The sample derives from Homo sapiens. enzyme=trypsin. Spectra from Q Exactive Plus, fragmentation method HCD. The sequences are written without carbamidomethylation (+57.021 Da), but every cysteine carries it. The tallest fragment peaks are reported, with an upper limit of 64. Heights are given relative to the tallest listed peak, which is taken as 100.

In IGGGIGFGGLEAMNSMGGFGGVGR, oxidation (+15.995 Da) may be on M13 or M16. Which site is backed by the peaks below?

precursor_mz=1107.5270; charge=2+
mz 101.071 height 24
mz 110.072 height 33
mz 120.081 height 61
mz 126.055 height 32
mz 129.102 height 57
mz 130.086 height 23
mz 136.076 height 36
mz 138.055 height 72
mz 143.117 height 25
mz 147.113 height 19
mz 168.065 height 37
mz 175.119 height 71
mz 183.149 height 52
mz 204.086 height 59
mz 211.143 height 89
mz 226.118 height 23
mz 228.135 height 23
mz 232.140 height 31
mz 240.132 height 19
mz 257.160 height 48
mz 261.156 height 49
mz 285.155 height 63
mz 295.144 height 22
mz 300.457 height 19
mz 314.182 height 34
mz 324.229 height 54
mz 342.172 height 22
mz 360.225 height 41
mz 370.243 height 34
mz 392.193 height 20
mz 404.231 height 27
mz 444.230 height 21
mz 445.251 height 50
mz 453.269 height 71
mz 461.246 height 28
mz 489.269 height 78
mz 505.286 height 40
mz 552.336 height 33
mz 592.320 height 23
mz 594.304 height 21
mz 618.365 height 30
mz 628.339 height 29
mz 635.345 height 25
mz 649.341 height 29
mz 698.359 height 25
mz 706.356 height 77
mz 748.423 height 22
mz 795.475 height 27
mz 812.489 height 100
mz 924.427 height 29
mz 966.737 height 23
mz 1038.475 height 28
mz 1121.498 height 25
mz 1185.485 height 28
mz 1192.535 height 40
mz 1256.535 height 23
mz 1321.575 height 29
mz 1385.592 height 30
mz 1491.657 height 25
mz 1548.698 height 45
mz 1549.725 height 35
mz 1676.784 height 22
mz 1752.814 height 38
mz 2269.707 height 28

Compatible with y10 at 924.427 and y11 at 1038.475: M13. Not compatible: M16. The peptide is IGGGIGFGGLEAM(ox)NSMGGFGGVGR, with the modification on M13.

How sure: 99%
Annotated peaks:
Imm-F	120.08
a2	143.12
y1	175.12
b3	228.14
y2	232.14
a4	257.16
b4	285.16
y3-NH3	314.18
y5	445.25
y6	592.32
y7	649.34
b9-H2O	698.36
y8	706.36
y10	924.43
y11	1038.48
y13	1256.54
y14	1385.59
b16-NH3	1491.66
y19-CH4SO	1752.81